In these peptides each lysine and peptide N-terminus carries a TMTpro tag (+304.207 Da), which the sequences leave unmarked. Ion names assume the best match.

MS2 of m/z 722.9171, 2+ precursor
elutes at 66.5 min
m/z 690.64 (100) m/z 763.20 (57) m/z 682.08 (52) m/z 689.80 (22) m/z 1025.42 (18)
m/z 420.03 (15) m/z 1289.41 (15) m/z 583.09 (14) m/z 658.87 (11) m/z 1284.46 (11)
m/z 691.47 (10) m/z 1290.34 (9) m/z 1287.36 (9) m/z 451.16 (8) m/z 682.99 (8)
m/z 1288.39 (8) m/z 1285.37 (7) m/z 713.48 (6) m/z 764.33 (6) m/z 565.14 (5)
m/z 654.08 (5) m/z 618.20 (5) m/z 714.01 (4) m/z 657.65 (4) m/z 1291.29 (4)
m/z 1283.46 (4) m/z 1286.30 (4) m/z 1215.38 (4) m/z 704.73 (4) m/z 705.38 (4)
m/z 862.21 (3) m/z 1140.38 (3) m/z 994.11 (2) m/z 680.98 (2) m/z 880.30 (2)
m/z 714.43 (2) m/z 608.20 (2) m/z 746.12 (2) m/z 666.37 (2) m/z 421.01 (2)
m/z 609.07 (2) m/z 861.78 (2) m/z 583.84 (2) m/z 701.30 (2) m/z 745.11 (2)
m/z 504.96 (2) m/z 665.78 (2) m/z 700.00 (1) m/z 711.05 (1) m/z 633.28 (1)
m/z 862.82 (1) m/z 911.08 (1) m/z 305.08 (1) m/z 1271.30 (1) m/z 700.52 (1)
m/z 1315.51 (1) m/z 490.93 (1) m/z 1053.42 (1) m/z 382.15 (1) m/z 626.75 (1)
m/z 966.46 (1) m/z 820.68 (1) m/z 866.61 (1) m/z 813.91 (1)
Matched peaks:
m/z 451.16: y1
m/z 763.20: y4
m/z 1025.42: y6
m/z 420.03: b1
m/z 583.09: b2
m/z 682.08: b3
m/z 880.30: b5
m/z 654.08: a3
m/z 421.01: b1 13C
m/z 682.99: b3 13C
m/z 764.33: y4 13C
Peptide: DYVPTNK (confidence 0.99)
Matched intensity: 39% | Bond coverage: 5 of 6 | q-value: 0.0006

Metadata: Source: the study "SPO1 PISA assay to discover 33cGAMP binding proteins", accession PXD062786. Derived from Bacillus phage SPO1. Sample conditions: material: phage-infected cell lysate; extract: soluble protein after heat treatment (PISA); multiplexed conditions: buffer control, 3′3′-cGAMP 200 µM, 3′3′-cGG 200 µM; heat gradient 48–58 °C. Proteins were proteolysed with trypsin. Acquisition: CID on Orbitrap Eclipse. Fragments were measured at unit resolution, so match them within 0.5 m/z.